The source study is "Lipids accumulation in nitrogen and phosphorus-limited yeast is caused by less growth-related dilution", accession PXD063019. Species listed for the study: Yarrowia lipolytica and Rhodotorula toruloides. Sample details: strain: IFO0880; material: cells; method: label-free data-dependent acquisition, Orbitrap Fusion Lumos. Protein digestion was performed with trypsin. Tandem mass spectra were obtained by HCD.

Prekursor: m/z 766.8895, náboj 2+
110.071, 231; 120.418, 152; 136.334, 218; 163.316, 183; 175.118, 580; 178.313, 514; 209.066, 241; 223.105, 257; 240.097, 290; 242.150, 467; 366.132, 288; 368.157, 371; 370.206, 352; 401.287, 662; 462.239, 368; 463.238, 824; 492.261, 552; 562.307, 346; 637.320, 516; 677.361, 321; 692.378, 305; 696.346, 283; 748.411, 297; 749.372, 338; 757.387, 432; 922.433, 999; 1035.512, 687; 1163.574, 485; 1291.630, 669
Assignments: y1 +R 175.118, y4 +GIM(ox) 492.261, y6 +TV 692.378, y8 +DD 922.433, y9 +I 1035.512, y10 +Q 1163.574, y11 +Q 1291.630, b2 +IQ 242.150, b3 +Q 370.206, y11-H2O^2 637.320
Top hit: IQQQIDDTVGIM(ox)R - 0.99
Modifications: oxidation on M12
Formula: C63H109N19O23S
Precursor error: -1.3 ppm
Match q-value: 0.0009
Precursor neutral mass: 1531.764 Da